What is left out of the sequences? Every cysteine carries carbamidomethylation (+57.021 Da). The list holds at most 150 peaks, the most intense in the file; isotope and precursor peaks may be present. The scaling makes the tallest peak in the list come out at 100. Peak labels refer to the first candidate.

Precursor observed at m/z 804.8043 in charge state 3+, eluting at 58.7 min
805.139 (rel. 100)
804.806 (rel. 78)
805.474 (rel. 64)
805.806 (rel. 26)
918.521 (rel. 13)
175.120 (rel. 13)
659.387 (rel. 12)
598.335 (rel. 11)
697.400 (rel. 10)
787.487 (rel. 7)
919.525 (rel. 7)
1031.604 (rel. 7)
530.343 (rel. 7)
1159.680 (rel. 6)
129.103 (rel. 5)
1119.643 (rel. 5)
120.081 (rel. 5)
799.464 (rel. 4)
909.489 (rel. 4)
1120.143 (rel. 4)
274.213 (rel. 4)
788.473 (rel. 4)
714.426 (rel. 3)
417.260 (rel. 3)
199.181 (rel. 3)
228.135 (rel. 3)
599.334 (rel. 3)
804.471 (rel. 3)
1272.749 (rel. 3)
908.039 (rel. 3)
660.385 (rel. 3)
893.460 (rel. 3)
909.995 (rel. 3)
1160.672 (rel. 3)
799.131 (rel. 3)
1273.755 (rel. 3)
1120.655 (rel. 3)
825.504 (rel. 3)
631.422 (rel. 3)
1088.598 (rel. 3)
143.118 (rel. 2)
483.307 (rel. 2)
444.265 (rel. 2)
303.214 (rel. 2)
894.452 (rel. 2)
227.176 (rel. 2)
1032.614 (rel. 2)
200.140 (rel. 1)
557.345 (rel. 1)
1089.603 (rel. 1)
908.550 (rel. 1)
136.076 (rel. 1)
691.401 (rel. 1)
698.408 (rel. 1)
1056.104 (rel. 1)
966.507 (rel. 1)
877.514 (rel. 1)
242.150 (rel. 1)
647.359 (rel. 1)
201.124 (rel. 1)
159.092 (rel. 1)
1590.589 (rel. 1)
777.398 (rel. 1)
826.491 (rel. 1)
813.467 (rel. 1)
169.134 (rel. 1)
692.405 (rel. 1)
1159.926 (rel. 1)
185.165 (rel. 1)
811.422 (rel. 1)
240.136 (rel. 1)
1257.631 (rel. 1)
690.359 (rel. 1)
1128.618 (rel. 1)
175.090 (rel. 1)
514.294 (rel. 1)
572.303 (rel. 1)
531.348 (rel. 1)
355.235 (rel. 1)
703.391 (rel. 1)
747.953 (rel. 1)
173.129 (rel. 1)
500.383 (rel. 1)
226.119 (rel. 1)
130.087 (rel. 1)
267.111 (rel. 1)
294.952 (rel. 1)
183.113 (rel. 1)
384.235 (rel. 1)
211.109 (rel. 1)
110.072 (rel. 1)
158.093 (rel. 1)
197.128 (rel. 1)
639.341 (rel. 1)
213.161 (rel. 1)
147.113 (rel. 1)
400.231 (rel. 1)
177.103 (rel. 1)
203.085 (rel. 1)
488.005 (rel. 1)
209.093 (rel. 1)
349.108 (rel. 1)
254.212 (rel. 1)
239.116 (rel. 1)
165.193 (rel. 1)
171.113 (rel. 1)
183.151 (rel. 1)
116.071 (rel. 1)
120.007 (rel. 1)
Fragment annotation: y1 175.120 | y2 303.214 | y3 417.260 | y4 530.343 | y5 659.387 | y6 787.487 | y7 918.521 | y8 1031.604 | y9 1159.680 | y10 1272.749 | y15²⁺ 908.039 | b3 384.235 | b4 483.307 | b5 598.335 | b6 697.400 | b7 825.504 | b9²⁺ 514.294 | b12²⁺ 691.401 | b13²⁺ 747.953 | b14²⁺ 813.467 | b15²⁺ 877.514 | b19²⁺ 1119.643 | y1-NH3 158.093 | y3-NH3 400.231 | b2-NH3²⁺ 120.081 | parent-NH3³⁺ 799.131 | parent³⁺ 804.806 | int. MA-CO 175.090 | int. IL-CO 199.181 | int. VQ-CO 200.140 | int. MA 203.085 | int. IL 227.176 | int. VQ 228.135 | int. LQ 242.150 | int. ILQ 355.235 | int. KMAI 444.265 | y4 M+1 531.348 | b5 M+1 599.334 | y5 M+1 660.385 | b6 M+1 698.408 | parent-NH3³⁺ M+1 799.464 | parent³⁺ M+1 805.139 | parent³⁺ M+2 805.474 | parent³⁺ M+3 805.806 | y7 M+1 919.525 | y8 M+1 1032.614 | b19²⁺ M+1 1120.143 | y10 M+1 1273.755
Suggested sequence: RVQVDVKMAILQIMKELNKR (prob. 99%)
Modified residues: none
Chemical formula: C105H190N32O28S2
Mass error: +1.7 ppm
Neutral mass: 2411.391 Da
Residues whose order the peaks leave open: R1-Q3, M8-A9

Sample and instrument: The sample was sourced from Homo sapiens. The digesting enzyme was trypsin. Precursors were fragmented using HCD.